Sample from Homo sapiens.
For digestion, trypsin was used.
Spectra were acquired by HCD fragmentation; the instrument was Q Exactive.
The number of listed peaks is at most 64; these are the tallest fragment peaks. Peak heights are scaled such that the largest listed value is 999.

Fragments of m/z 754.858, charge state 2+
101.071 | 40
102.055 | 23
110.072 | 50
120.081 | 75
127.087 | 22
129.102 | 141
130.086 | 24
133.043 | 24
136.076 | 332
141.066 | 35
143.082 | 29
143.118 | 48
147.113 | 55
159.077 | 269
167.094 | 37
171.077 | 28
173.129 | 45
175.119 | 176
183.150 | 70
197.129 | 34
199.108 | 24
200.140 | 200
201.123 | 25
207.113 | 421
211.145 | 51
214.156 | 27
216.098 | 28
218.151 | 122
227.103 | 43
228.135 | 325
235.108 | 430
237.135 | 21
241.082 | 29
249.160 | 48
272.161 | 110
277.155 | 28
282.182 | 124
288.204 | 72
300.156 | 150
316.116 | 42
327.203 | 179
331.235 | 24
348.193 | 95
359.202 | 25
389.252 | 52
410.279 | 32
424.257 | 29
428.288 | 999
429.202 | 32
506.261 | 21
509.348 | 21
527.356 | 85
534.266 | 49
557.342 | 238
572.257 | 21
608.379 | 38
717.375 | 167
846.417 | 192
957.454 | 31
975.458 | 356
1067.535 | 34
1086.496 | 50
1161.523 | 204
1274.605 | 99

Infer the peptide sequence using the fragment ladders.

At charge 2+, a precursor m/z of 754.858 gives a neutral mass of 1507.701 Da.

y series, C-terminal end first, starting from the mass of water plus a proton (19.018):
y1 175.119: +156.101 = R
y2 288.204: +113.085 = L/I
y3 389.252: +101.048 = T
y5 557.342: +168.090 = a mass that would fit A + P
y6 717.375: +160.033 = C(+57.02)
y7 846.417: +129.042 = E
y8 975.458: +129.041 = E
y9 1161.523: +186.065 = E(+57.02)
y10 1274.605: +113.082 = L/I
Last y ion to MH+: 234.10 = a mass that would fit A + Y, or F + S, or H + P

With a proton (1.007) as the starting point, the b ladder from the N-terminus reads:
b2 235.108: +234.101 = a mass that would fit A + Y, or F + S, or H + P
b3 348.193: +113.085 = L/I

These singly charged ions give only part of the sequence: <gap 234.101>LE[+57.0215]EEC[+57.0215]<gap 168.090>TLR. I and L are not distinguished.

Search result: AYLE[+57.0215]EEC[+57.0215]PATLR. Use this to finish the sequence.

234.101 = AY (calculated 234.100)
168.090 = PA (calculated 168.090)
The whole peptide comes to 1507.698 Da, against 1507.701 measured.

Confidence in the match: probable, 90%
Fragment ions: imm E (102.055), imm C(cam) (133.043), imm Y (136.076), y1+ (175.119), a2+ (207.113), b2+ (235.108), int(YL-CO) (249.160), int(LE[+57.0215]-CO) (272.161), int(YL) (277.155), y2+ (288.204), int(LE[+57.0215]) (300.156), int(E[+57.0215]E) (316.116), b3+ (348.193), y3+ (389.252), int(LE[+57.0215]E) (429.202), y5+ (557.342), y9-H2O++ (572.257), y6+ (717.375), y7+ (846.417), y8-H2O+ (957.454), y8+ (975.458), y9+ (1161.523), y10+ (1274.605)